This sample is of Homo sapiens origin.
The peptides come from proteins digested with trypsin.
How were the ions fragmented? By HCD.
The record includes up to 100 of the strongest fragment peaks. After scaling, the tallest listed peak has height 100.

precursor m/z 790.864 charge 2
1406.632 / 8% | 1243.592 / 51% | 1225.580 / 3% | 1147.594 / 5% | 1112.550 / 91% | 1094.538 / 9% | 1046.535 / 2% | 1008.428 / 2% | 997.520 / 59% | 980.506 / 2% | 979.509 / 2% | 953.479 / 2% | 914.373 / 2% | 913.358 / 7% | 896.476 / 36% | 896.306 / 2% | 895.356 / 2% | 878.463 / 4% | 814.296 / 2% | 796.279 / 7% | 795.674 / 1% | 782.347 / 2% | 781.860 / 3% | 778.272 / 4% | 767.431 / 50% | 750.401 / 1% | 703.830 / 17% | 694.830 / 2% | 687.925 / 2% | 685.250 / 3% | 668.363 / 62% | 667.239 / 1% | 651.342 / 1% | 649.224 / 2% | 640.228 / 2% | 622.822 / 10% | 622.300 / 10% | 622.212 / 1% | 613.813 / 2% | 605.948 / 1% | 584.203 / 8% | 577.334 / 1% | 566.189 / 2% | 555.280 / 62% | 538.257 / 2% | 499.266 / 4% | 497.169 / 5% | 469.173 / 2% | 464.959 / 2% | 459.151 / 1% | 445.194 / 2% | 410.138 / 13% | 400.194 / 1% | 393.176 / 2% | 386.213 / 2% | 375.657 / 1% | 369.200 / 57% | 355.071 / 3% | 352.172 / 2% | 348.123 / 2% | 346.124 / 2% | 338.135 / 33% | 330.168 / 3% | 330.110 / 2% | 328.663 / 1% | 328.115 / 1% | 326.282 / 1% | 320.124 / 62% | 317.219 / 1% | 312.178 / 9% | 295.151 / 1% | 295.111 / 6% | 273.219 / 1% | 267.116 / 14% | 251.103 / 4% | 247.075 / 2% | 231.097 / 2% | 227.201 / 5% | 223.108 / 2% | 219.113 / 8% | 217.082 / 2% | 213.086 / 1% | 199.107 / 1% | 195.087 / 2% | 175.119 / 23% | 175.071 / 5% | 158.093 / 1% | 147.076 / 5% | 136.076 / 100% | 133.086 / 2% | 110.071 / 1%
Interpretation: SSYMDTEVLWGHR (confident, 99%)
Modified residues: none
Formula: C69H101N19O22S
Matched intensity: 92%
Cleavages seen: 11 of 12
Species: Homo sapiens
Fragment matches: 110.071 (imm(H)); 136.076 (imm(Y)); 147.076 (a2); 158.093 (y1-17); 175.071 (b2); 175.119 (y1); 195.087 (GH internal); 213.086 (TE-18 internal); 217.082 (DT internal); 223.108 (SY-28 internal); 231.097 (TE internal); 247.075 (MD internal); 251.103 (SY internal); 267.116 (YM-28 internal); 295.111 (YM internal); 295.151 (y2-17); 312.178 (y2); 320.124 (b3-18); 328.115 (DTE-18 internal); 330.110 (MDT-18 internal); 330.168 (TEV internal); 338.135 (b3); 346.124 (DTE internal); 348.123 (MDT internal); 352.172 (y3-17); 369.200 (y3); 410.138 (YMD internal); 445.194 (DTEV internal); 469.173 (b4); 497.169 (SYMD internal); 499.266 (y8^2+); 538.257 (y4-17); 555.280 (y4); 566.189 (b5-18); 584.203 (b5); 622.300 (y10^2+); 651.342 (y5-17); 667.239 (b6-18); 668.363 (y5); 685.250 (b6); 694.830 (y11-18^2+); 703.830 (y11^2+); 750.401 (y6-17); 767.431 (y6); 781.860 (parent-18^2+); 782.347 (parent-17^2+); 796.279 (b7-18); 814.296 (b7); 878.463 (y7-18); 895.356 (b8-18); 896.476 (y7); 913.358 (b8); 979.509 (y8-18); 980.506 (y8-18 M+1); 997.520 (y8); 1008.428 (b9-18); 1094.538 (y9-18); 1112.550 (y9); 1225.580 (y10-18); 1243.592 (y10)